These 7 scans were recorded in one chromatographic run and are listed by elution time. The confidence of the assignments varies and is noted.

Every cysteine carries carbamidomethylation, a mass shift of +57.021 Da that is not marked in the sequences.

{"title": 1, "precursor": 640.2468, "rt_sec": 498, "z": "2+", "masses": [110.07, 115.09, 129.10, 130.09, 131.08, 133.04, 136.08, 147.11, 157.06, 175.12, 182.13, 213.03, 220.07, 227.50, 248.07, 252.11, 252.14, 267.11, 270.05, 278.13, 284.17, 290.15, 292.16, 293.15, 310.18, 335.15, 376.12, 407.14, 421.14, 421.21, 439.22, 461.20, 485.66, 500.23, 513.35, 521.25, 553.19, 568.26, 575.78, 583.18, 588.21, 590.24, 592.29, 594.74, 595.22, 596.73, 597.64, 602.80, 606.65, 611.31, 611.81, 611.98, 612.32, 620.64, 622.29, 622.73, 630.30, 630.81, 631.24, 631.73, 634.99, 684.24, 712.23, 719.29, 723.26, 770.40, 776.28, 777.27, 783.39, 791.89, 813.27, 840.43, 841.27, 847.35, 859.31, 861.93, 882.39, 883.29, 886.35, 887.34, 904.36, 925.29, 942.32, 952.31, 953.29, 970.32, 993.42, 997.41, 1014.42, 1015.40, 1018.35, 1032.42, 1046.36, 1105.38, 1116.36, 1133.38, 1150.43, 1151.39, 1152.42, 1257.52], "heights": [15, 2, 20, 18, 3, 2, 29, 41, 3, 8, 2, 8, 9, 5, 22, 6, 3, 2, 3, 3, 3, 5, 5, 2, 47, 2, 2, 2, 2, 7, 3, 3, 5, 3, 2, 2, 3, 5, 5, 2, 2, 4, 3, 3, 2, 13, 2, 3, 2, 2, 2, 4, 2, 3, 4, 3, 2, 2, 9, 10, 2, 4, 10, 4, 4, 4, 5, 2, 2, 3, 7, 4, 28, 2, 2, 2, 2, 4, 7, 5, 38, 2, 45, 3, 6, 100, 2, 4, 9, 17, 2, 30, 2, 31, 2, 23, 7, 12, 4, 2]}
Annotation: 970.32 b8, 310.18 y2, 942.32 a8, 147.11 y1, 904.36 y7, 1105.38 a9, 1032.42 y8, 136.08 imm(Y), 841.27 b7, 1133.38 b9, 248.07 b2, 129.10 y1-H2O, 130.09 y1-NH3, 1015.40 y8-NH3, 596.73 y9^2, 631.73 precursor-NH3^2, 712.23 b6, 1014.42 y8-H2O, 220.07 a2, 631.24 precursor-H2O^2, 421.21 y3-H2O, 886.35 y7-H2O, 953.29 b8-NH3, 887.34 y7-NH3, 292.16 y2-H2O, 568.26 y4, 719.29 y5, 684.24 a6, 952.31 b8-H2O, 439.22 y3, 847.35 y6, 588.21 y9-NH3^2, 133.04 imm(C(cam)), 376.12 b3, 293.15 y2-NH3, 1116.36 b9-NH3
First choice: SCQGQEEEYK, carrying a sodium ion in place of a proton (+21.982 Da) at an undetermined site
How sure: 0.90

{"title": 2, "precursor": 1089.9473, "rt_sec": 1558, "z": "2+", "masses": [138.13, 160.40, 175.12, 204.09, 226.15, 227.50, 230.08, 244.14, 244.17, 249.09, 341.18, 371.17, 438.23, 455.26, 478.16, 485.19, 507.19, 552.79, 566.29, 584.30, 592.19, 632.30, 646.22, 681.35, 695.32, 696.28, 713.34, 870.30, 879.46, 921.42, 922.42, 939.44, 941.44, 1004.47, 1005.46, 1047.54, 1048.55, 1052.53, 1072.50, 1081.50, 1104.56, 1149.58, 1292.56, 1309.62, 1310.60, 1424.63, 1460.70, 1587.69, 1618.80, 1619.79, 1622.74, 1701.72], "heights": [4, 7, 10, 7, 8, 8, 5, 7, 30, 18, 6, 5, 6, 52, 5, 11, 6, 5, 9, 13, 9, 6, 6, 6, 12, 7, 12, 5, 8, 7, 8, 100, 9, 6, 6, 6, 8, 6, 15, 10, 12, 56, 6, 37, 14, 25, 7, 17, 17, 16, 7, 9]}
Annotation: 939.44 y8, 1149.58 y10, 455.26 y4, 1309.62 y11, 244.17 y2, 1424.63 y12, 249.09 b2, 1587.69 y13, 584.30 y5, 713.34 y6, 485.19 internal PEEE, 566.29 y5-H2O, 1701.72 y14, 592.19 b5, 922.42 y8-NH3, 226.15 y2-H2O, 921.42 y8-H2O, 1052.53 y9, 438.23 y4-NH3, 341.18 y3-NH3, 1292.56 y11-NH3, 507.19 internal N[Deamidated]NNY, 478.16 b4, 870.30 b7, 230.08 internal N[Deamidated]N, 371.17 internal CPL
First choice: M[Oxidation]TN[Deamidated]NNYDCPLPEEEPNPK
How sure: 0.50
Alternatives: M[Oxidation]TNN[Deamidated]NYDCPLPEEEPNPK (prob. 0.45)
Same sequence; the site is what is uncertain.

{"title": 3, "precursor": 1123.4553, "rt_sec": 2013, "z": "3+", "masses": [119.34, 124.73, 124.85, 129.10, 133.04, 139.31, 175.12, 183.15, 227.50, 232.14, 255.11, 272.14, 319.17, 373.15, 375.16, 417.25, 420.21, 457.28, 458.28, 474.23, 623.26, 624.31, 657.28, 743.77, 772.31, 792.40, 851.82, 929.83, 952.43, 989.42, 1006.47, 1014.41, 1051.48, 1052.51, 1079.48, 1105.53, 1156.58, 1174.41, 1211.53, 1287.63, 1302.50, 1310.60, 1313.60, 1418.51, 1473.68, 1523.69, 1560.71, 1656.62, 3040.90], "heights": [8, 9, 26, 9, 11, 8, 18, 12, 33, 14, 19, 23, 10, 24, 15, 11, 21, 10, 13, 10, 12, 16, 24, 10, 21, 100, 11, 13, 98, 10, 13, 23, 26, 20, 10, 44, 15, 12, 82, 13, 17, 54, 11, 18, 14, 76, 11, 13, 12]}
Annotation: 792.40 y8, 952.43 y9, 1211.53 y11, 1310.60 y12, 1051.48 y10, 657.28 b5, 272.14 b2, 1014.41 b9, 772.31 b6, 255.11 b2-NH3, 175.12 y1, 1302.50 b11, 624.31 y6, 1473.68 y13, 1174.41 b10, 1560.71 y14, 851.82 b15-H2O^2, 133.04 imm(C(cam)), 743.77 b13-H2O^2, 319.17 y3
First choice: DRPCQN[Deamidated]GGQCQDSESSSYVCVCPAGFTGSR with an M+1 precursor
How sure: 0.90
Share of listed intensity explained: 54%

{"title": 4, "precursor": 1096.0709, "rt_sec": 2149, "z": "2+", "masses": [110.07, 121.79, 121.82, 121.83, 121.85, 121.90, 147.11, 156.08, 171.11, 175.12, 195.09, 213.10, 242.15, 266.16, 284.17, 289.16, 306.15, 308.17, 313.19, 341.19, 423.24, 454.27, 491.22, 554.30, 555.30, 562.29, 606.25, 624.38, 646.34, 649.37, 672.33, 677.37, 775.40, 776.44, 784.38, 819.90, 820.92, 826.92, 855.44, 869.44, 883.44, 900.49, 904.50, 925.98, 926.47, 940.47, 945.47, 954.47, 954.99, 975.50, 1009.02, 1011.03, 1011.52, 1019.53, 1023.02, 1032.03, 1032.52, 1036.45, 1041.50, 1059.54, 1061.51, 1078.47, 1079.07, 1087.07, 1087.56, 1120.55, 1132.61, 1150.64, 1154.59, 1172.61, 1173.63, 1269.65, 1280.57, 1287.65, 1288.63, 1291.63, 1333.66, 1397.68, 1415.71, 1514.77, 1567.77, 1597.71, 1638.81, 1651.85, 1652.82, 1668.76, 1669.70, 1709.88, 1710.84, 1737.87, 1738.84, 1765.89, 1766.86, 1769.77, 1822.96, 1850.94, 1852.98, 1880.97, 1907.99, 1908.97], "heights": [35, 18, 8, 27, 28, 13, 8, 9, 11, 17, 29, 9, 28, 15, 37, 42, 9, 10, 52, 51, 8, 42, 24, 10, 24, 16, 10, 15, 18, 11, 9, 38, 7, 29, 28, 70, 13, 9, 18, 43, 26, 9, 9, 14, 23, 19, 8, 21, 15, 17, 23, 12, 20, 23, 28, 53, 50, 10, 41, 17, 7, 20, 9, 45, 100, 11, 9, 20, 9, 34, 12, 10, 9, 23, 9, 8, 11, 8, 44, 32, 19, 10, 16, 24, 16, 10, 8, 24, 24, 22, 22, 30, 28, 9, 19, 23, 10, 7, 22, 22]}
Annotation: no assignments
First choice: no reliable match

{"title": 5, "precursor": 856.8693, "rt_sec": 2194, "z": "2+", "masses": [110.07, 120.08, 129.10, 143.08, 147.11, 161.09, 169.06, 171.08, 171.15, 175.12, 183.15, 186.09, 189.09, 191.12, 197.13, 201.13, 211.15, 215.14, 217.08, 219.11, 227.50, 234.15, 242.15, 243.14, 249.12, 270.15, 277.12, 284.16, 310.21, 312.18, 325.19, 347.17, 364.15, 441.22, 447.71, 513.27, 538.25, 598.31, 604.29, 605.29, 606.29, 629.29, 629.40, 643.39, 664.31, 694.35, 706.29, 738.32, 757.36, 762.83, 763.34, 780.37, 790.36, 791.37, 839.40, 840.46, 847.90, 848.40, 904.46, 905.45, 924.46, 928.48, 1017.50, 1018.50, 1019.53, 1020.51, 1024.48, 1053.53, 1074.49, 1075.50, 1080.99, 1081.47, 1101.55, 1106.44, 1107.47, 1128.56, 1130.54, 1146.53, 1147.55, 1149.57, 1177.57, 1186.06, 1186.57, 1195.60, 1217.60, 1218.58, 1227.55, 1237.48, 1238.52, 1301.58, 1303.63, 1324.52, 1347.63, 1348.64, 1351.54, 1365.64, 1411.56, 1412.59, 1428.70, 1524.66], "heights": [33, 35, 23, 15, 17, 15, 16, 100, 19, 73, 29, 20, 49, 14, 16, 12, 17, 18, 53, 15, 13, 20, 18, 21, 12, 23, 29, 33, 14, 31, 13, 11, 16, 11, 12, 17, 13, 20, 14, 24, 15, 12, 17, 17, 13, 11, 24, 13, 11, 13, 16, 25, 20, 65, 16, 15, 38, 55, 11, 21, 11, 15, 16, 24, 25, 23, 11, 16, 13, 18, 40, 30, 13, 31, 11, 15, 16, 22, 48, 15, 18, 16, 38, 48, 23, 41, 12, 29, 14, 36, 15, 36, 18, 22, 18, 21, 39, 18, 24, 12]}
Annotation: 171.08 b2-H2O, 189.09 b2, 1411.56 y13, 1324.52 y12, 120.08 imm(F), 284.16 b3-H2O, 1106.44 y10, 1237.48 b12, 706.29 y13^2, 129.10 y1-H2O, 234.15 y2, 1351.54 b13, 147.11 y1, 763.34 y14^2 M+1, 161.09 a2, 606.29 y5-NH3, 664.31 b7, 762.83 y14^2, 1524.66 y14, 694.35 y6
First choice: STLSSMGMSDAFNQSK + a sodium ion in place of a proton (+21.982 Da) (site open)
How sure: 0.90

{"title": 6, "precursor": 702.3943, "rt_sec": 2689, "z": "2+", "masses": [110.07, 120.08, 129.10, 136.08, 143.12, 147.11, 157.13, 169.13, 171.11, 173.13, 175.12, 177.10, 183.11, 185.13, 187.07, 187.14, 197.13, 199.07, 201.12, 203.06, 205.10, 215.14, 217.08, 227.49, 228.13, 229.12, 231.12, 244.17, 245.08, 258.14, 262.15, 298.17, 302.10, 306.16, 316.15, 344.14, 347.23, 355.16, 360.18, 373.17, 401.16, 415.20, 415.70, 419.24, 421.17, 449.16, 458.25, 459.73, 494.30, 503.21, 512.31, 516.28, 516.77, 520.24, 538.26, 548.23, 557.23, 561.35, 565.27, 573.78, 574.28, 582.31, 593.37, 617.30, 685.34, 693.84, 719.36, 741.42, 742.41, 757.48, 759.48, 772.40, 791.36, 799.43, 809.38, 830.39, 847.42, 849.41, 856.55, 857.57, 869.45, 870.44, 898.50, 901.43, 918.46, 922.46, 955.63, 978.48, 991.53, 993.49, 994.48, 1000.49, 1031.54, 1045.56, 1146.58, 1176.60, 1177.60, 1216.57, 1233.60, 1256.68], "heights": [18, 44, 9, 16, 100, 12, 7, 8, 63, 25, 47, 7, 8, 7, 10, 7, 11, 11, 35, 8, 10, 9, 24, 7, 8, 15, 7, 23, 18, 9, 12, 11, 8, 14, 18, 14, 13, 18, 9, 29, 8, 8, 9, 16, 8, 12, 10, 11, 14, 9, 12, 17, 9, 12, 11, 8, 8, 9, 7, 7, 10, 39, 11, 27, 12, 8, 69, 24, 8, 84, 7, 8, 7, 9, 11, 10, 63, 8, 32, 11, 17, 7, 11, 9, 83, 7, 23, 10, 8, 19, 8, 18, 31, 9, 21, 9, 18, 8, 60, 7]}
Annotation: 757.48 y7, 120.08 imm(F), 856.55 y8, 955.63 y9, 347.23 y3, 449.16 b4, 147.11 y1, 205.10 b2, 129.10 y1-H2O, 561.35 y5, 548.23 b5, 177.10 a2
First choice: FGN[Deamidated]EVVPVTITVK
How sure: 0.80

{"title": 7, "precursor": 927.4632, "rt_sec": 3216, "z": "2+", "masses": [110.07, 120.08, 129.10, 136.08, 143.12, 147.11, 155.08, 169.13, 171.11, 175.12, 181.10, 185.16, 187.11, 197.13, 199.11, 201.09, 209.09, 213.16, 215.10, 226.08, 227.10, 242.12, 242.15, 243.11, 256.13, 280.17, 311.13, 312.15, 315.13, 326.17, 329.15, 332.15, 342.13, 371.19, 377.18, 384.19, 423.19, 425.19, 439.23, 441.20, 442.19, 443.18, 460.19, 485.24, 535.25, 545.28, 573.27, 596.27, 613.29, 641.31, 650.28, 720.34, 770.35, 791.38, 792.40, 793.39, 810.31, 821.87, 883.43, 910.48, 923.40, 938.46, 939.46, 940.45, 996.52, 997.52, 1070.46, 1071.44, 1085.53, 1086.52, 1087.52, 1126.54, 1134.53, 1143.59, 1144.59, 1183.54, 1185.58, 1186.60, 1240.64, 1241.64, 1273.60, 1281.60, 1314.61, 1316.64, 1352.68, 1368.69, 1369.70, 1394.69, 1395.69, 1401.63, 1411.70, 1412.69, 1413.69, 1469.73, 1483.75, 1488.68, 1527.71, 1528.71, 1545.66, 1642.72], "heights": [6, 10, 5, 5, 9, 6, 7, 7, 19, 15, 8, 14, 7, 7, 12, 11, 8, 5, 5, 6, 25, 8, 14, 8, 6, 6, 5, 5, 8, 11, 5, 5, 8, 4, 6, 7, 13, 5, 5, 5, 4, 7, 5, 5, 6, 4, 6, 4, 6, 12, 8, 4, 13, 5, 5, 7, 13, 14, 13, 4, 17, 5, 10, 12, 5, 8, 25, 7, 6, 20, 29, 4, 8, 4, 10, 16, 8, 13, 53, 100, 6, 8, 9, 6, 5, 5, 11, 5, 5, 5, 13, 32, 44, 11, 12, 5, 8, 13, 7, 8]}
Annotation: 1241.64 y10 M+1, 1240.64 y10, 171.11 b2, 175.12 y1, 242.15 b3, 883.43 y7, 770.35 y6, 641.31 y5, 1369.70 y11 M+1, 120.08 imm(F), 1144.59 y9 M+1, 143.12 a2, 997.52 y8 M+1, 613.29 b6, 996.52 y8, 136.08 imm(Y), 485.24 b5, 439.23 y3, 1368.69 y11, 371.19 b4, 596.27 b6-NH3, 1143.59 y9
First choice: AVAENQPFLIEAMTYR with an M+1 precursor
How sure: 0.85
Share of listed intensity explained: 31%

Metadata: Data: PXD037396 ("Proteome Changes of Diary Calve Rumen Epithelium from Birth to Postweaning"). The sample was prepared from Bos taurus. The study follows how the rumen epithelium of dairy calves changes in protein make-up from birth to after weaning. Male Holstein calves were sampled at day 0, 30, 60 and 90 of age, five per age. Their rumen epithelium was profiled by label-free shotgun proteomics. Sample conditions: strain: Holstein; material: rumen epithelium. The proteins were cleaved with trypsin. Instrument: Q Exactive HF, HCD.